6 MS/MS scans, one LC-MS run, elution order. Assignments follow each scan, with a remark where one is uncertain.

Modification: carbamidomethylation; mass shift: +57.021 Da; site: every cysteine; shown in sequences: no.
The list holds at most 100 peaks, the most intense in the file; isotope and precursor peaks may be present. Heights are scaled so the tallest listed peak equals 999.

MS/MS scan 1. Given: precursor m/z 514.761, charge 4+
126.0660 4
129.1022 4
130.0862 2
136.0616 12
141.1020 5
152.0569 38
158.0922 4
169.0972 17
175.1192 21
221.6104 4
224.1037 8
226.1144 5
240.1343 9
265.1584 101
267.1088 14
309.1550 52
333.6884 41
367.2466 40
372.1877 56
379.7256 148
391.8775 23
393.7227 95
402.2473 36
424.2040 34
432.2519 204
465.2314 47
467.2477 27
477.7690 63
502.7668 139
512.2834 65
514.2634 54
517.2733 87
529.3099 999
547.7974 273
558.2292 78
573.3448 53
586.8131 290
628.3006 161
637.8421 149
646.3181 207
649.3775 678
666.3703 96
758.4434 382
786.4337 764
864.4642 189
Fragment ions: 141.1020 internal PA-CO, 158.0922 y1-NH3, 169.0972 internal PA, 175.1192 y1, 240.1343 internal PAA, 265.1584 y5++, 333.6884 y6++, 367.2466 b3, 393.7227 b7++, 424.2040 y12+++, 432.2519 y4, 467.2477 y9-H3PO4++, 477.7690 b9++, 502.7668 y10-H3PO4++, 512.2834 y5-NH3, 529.3099 y5, 547.7974 b11-H3PO4++, 586.8131 y12-H3PO4++, 649.3775 b6, 666.3703 y6, 758.4434 a7, 786.4337 b7, 864.4642 y8
First choice: PIRPGQHPAAS(ph)PTHPGTVR, 0.99
Protein match: Kinesin-1 heavy chain (Kif5b, Q61768)
Species: Mus musculus

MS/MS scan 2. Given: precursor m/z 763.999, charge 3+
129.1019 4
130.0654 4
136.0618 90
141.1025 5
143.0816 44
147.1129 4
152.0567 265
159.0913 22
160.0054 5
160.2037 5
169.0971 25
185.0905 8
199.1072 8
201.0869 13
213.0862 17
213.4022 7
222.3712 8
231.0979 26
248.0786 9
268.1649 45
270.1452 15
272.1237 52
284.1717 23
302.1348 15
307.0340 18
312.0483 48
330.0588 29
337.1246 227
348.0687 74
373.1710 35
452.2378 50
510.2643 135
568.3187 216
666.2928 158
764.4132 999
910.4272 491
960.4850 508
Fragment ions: 129.1019 y1-H2O, 143.0816 b2, 147.1129 y1, 159.0913 Imm-W, 268.1649 internal PAV, 270.1452 internal TPA, 272.1237 b3, 284.1717 y2, 302.1348 internal AET, 373.1710 b4, 452.2378 y8-H3PO4++, 510.2643 y4, 666.2928 y11++, 960.4850 y9-H3PO4
First choice: AAETPAVASCWSGPQVS(ph)PEHK picked at isotope +1, 0.70; other, 0.30

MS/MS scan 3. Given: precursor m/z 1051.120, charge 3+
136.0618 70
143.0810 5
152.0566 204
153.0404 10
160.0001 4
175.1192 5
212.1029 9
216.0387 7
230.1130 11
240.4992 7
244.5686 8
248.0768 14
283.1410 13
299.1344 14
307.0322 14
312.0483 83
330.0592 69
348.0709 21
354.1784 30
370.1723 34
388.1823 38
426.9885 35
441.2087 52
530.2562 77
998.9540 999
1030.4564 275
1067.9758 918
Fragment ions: 143.0810 b2, 175.1192 y1, 212.1029 b3-H2O, 230.1130 b3, 283.1410 internal PAGG, 299.1344 b4-H2O, 370.1723 b5-H2O, 388.1823 b5, 441.2087 b6-H2O, 530.2562 b7, 998.9540 y19++, 1030.4564 y8
First choice: AASSAAAASAAASS(ph)PAGGGGEAQELLEHCGVCR, 0.40; AASSAAAAS(ph)AAASSPAGGGGEAQELLEHCGVCR, 0.10; AASSAAAASAAAS(ph)SPAGGGGEAQELLEHCGVCR, 0.05; other, 0.45
The fragments leave the site open.

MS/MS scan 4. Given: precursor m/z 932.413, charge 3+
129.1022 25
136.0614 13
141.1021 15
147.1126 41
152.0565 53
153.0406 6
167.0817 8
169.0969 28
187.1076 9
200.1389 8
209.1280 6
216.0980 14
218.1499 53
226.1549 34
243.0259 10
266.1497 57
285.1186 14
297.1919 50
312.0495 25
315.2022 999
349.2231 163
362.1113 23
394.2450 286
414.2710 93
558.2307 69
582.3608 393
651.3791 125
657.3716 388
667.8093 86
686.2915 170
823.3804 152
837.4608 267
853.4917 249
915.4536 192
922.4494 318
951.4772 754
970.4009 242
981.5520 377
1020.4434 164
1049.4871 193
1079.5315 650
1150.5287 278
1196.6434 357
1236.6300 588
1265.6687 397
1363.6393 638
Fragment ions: 129.1022 y1-H2O, 141.1021 internal PA-CO, 147.1126 y1, 169.0969 internal PA, 200.1389 y2-H2O, 209.1280 b2-NH3, 216.0980 internal QS, 218.1499 y2, 226.1549 b2, 266.1497 internal PPA, 297.1919 y3-H2O, 315.2022 y3, 362.1113 internal PPS(ph), 394.2450 b4, 414.2710 y4, 558.2307 internal PPS(ph)PV, 582.3608 y6, 651.3791 y7-H3PO4, 657.3716 b7-H3PO4, 667.8093 y12++, 686.2915 internal PPS(ph)PVQ, 837.4608 y8-H3PO4, 853.4917 b9-H3PO4, 951.4772 b9, 981.5520 b10-H3PO4, 1049.4871 y9, 1079.5315 b10, 1150.5287 y10, 1196.6434 b12-H3PO4, 1236.6300 y12-H3PO4, 1363.6393 b13-H3PO4
First choice: KPPAPPS(ph)PVQSQS(ph)PSTNWS(ph)PAVPAK, 0.95
Protein match: Serine/arginine repetitive matrix protein 1 (Srrm1, Q52KI8)
Species: Mus musculus

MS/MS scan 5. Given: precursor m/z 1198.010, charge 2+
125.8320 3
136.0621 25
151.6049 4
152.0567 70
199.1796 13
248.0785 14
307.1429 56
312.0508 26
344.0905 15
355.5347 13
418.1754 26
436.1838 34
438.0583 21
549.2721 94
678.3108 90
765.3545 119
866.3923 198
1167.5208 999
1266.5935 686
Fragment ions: 199.1796 a2, 307.1429 y2, 418.1754 y3-H2O, 436.1838 y3, 549.2721 y4, 678.3108 y5, 765.3545 y6, 866.3923 y7, 1167.5208 y10, 1266.5935 y11
First choice: IISENS(ph)MDSAVSDVTSELECK picked at isotope +1, 0.35; IIS(ph)ENSMDSAVSDVTSELECK picked at isotope +1, 0.25; IISENSMDS(ph)AVSDVTSELECK picked at isotope +1, 0.25
The fragments leave the site open.
Protein match: Histone-lysine N-methyltransferase SETD2 (Setd2, E9Q5F9)
Species: Mus musculus

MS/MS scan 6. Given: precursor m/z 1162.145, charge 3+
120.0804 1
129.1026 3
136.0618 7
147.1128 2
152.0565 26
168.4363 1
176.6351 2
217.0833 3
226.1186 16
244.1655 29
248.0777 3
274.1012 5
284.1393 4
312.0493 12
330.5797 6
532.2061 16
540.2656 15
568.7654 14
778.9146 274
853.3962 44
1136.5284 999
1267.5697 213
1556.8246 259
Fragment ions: 120.0804 Imm-F, 129.1026 y1-H2O, 147.1128 y1, 217.0833 b2, 226.1186 internal PQ, 244.1655 y2, 274.1012 b3, 284.1393 internal PW, 532.2061 b5-H2O, 568.7654 y9++, 853.3962 y7, 1136.5284 y9, 1267.5697 y10
First choice: SEGFELYNNSAQNGSPES(ph)PQMPWTEYSEPK picked at isotope +1, 0.15; SEGFELY(ph)NNSAQN(deam)GSPESPQMPWTEYSEPK, 0.15; SEGFELYNNSAQNGS(ph)PESPQMPWTEYSEPK picked at isotope +1, 0.10; other, 0.60

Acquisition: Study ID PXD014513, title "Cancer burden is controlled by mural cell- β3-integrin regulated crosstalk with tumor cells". Derived from Mus musculus. Lysis in 8 M urea, dilution to 2 M with HEPES, trypsin digestion, Oasis-HLB desalting, TiO2 phosphopeptide enrichment; LC-MS/MS on Q Exactive Plus. Experimental condition: extract: TiO2 phosphopeptide enrichment. Proteins were proteolysed with trypsin. Instrument: Q Exactive Plus.